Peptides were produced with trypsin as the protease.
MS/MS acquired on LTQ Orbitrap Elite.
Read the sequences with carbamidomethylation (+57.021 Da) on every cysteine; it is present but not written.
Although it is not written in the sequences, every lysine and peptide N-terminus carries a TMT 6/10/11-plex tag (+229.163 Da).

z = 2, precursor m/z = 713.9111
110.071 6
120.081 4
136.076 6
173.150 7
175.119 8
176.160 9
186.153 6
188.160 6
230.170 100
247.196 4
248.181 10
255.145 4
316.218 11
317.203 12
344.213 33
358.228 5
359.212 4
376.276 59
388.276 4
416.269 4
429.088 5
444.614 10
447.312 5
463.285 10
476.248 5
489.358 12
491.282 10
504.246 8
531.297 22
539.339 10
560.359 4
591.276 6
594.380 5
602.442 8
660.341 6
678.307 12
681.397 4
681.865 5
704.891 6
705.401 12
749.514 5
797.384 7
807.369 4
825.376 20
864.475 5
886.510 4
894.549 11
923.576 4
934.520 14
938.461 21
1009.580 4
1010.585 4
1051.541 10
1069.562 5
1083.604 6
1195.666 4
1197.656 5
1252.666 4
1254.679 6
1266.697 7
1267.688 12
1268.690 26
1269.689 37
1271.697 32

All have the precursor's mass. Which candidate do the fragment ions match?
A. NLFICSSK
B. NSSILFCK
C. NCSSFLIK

Answer: C
The number of matched b and y ions is 4 for A, 4 for B and 13 for C.

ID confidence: 99%
Fragment annotation: 120.081: immonium F | 230.170: cleaved tag | 316.218: a1 | 344.213: b1 | 376.276: y1 | 476.248: a2 | 489.358: y2 | 504.246: b2 | 591.276: b3 | 602.442: y3 | 678.307: b4 | 705.401: prec-NH3++ | 749.514: y4 | 797.384: a5 | 807.369: b5-H2O | 825.376: b5 | 923.576: y6 | 938.461: b6 | 1051.541: b7 | 1083.604: y7